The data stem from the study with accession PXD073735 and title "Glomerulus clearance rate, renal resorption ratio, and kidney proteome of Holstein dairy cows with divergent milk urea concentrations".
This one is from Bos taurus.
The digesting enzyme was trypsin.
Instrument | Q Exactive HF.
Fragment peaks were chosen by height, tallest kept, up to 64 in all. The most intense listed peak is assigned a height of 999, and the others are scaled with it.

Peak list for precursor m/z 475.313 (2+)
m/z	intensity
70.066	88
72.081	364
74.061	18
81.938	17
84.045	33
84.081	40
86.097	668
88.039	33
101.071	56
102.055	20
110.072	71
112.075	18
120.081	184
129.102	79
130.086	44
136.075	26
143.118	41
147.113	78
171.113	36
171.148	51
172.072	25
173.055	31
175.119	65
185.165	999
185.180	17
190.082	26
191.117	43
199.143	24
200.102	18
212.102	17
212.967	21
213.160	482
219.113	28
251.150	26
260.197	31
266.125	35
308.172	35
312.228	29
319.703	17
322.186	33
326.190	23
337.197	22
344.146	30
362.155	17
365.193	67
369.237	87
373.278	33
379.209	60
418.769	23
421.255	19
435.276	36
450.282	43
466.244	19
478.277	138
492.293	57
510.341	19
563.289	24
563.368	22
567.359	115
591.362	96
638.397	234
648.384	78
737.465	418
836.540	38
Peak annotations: 147.113 is y1+ +K; 260.197 is y2+ +L; 373.278 is y3+ +L; 510.341 is y4+ +H; 567.359 is y5+ +G; 638.397 is y6+ +A; 319.703 is y6++; 737.465 is y7+ +V; 369.237 is y7++; 836.540 is y8+ +V; 418.769 is y8++; 213.160 is b2+ +LV; 312.228 is b3+ +V; 129.102 is y1-H2O+; 130.086 is y1-NH3+; 185.165 is a2+; 143.118 is int. VA-CO; 171.113 is int. VA; 171.148 is int. VV-CO; 199.143 is int. VV; 251.150 is int. HL; 266.125 is int. AGH; 308.172 is int. GHL; 365.193 is int. VAGH; 379.209 is int. AGHL; 421.255 is int. GHLL; 72.081 is immonium V; 84.081 is immonium K-NH3; 86.097 is immonium L/I; 110.072 is immonium H
Peptide call: LVVAGHLLK
Match probability: 99%
Calculated mass: 948.6120 Da; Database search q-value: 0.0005